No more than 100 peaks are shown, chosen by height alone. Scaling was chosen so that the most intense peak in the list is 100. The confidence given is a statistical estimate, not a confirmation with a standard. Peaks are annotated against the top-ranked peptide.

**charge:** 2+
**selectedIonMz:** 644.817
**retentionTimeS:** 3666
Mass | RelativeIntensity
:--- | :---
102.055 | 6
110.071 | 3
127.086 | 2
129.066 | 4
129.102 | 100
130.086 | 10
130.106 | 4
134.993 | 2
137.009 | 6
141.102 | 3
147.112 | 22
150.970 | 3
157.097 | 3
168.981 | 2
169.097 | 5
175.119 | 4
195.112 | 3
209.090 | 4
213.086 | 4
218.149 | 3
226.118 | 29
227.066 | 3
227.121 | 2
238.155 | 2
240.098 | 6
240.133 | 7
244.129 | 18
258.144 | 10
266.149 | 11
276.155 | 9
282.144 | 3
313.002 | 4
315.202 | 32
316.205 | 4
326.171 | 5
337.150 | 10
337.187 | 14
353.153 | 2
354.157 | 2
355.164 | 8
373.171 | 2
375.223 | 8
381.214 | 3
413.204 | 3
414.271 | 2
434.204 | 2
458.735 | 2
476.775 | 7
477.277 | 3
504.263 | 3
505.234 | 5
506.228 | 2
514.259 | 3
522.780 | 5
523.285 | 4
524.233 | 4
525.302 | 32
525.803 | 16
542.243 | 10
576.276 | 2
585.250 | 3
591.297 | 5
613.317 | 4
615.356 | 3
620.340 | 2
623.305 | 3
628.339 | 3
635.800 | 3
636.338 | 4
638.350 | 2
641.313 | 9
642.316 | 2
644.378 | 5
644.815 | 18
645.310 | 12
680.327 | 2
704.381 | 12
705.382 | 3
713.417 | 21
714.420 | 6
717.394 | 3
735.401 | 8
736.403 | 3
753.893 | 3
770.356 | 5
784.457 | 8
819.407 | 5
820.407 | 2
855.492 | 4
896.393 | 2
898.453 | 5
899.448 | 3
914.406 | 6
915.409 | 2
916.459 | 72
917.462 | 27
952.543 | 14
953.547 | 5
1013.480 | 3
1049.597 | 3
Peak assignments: {"102.06": "a1", "129.10": "y1-H2O", "130.09": "y1-NH3", "130.11": "y1-H2O 13C", "147.11": "y1", "227.07": "b2-H2O", "258.14": "y2-H2O", "276.16": "y2", "326.17": "int PDL", "355.16": "b3-H2O", "373.17": "b3", "375.22": "y3", "413.20": "int PDLS", "458.74": "y8 2+", "504.26": "y4", "522.78": "y9 2+", "523.29": "y9 2+ 13C", "542.24": "int PDLSE", "585.25": "b5", "591.30": "y5", "641.31": "int PDLSEV", "642.32": "int PDLSEV 13C", "644.82": "parent 2+", "680.33": "b6-H2O", "704.38": "y6", "705.38": "y6 13C", "819.41": "y7", "820.41": "y7 13C", "896.39": "b8-H2O", "898.45": "y8-H2O", "899.45": "y8-H2O 13C", "914.41": "b8", "915.41": "b8 13C", "916.46": "y8", "917.46": "y8 13C", "1013.48": "b9"}
Ranking:
1. [Acetyl]-SDKPDLSEVEK: confident
Mods: acetylation on the N-terminus; Calculated mass: 1287.6194 Da; Bond coverage: 9 of 10; Source protein: Thymosin beta (TMSB15B, H9FTB0); Protein's organism: Macaca mulatta

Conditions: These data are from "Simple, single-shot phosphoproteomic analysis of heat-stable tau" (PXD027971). Species in the dataset: Macaca mulatta and Rattus norvegicus. Sample details: material: dorsolateral prefrontal cortex; time: 15.5 years of age; age group: young; extract: heat-stable fraction, total lysate (unenriched). Digestion: trypsin. Tandem mass spectra were obtained on Q Exactive.